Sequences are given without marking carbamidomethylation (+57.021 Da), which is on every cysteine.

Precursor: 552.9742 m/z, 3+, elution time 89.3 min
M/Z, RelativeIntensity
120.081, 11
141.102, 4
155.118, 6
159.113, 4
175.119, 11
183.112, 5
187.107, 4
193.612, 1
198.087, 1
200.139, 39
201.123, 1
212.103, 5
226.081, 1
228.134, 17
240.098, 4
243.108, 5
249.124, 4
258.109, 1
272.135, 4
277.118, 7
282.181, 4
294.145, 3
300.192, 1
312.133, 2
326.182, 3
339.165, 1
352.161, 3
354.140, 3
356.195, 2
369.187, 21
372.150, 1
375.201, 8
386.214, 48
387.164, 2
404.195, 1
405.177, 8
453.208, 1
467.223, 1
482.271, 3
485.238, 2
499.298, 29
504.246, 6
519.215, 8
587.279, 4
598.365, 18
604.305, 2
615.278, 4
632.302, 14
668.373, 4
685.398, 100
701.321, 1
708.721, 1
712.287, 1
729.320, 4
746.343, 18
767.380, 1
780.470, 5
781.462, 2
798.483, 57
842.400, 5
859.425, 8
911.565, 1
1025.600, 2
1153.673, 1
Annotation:
- 175.119: y1 +R
- 386.214: y3 +PN
- 193.612: y3^2
- 499.298: y4 +L
- 598.365: y5 +V
- 685.398: y6 +S
- 798.483: y7 +L
- 911.565: y8 +I
- 1025.600: y9 +N
- 1153.673: y10 +Q
- 228.134: b2 +NI
- 375.201: b3 +F
- 504.246: b4 +E
- 632.302: b5 +Q
- 746.343: b6 +N
- 859.425: b7 +I
- 272.135: y2-NH3
- 369.187: y3-NH3
- 482.271: y4-NH3
- 668.373: y6-NH3
- 780.470: y7-H2O
- 781.462: y7-NH3
- 615.278: b5-NH3
- 729.320: b6-NH3
- 842.400: b7-NH3
- 200.139: a2
- 604.305: a5
- 159.113: int(SV-CO)
- 183.112: int(LS-H2O)
- 187.107: int(SV)
- 201.123: int(LS)
- 212.103: int(PN)
- 240.098: int(EQ-H2O)
- 243.108: int(QN)
- 249.124: int(FE-CO)
- 258.109: int(EQ)
- 277.118: int(FE)
- 282.181: int(LSV-H2O)
- 300.192: int(LSV)
- 354.140: int(EQN-H2O)
- 356.195: int(QNI)
- 372.150: int(EQN)
- 387.164: int(FEQ-H2O)
- 405.177: int(FEQ)
- 485.238: int(EQNI)
- 519.215: int(FEQN)
- 120.081: immonium F
Best match: NIFEQNILSVLPNR (prob. 0.99)
Elemental formula: C74H121N21O22 | Calculated mass: 1655.8995 Da | Precursor mass error: +0.8 ppm | Share of listed intensity explained: 93% | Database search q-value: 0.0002 | Protein: Alpha-tocopherol transfer protein isoform X1 (408361, A0A7M7GTT6) | Location: 154-167 | Species: Apis mellifera | Observed mass: 1655.901 Da

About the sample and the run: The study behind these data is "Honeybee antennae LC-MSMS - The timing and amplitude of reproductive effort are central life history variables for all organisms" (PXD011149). Sample source (organism): Apis mellifera. Proteins were proteolysed with trypsin. The instrument was Q Exactive.